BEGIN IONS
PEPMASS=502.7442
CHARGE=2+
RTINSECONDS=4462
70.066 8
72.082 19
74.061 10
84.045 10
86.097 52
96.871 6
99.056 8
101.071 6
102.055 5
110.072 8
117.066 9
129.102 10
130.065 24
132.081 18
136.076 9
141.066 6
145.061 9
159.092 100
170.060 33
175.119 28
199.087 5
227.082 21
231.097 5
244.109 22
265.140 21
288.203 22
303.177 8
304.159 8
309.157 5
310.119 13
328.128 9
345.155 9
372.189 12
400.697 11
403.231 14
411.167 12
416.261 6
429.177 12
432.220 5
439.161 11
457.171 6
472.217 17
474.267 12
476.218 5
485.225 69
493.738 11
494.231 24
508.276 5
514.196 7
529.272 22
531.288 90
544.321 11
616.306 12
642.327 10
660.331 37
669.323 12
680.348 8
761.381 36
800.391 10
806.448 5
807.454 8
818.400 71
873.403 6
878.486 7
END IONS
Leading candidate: WGTEGAVER
Posterior probability: 99%
Formula: C43H65N13O15; Calculated mass: 1003.4723 Da; Precursor mass error: +1.5 ppm; Share of listed intensity explained: 50%; Bonds covered: 8 of 8; Observed mass: 1003.474 Da; Order not fixed by the main ion series: none
Identified fragments: 159.092 -> imm. W | 531.288 -> y5 | 818.400 -> y8 | 660.331 -> y6 | 761.381 -> y7 | 175.119 -> y1 | 494.231 -> parent-17^2 | 244.109 -> b2 | 72.082 -> imm. V | 403.231 -> y3 | 372.189 -> y7-18^2 | 474.267 -> y4 | 493.738 -> parent-18^2 | 400.697 -> y8-18^2 | 800.391 -> y8-18 | 74.061 -> imm. T | 642.327 -> y6-18 | 84.045 -> imm. E-18 | 345.155 -> b3 | 304.159 -> y2 | 102.055 -> imm. E | 231.097 -> internal TE

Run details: Recorded for this sample: organism: Synechococcus; treatment: cyanophage infection. The peptides come from proteins digested with trypsin. Spectra were acquired by HCD fragmentation; the instrument was Q Exactive.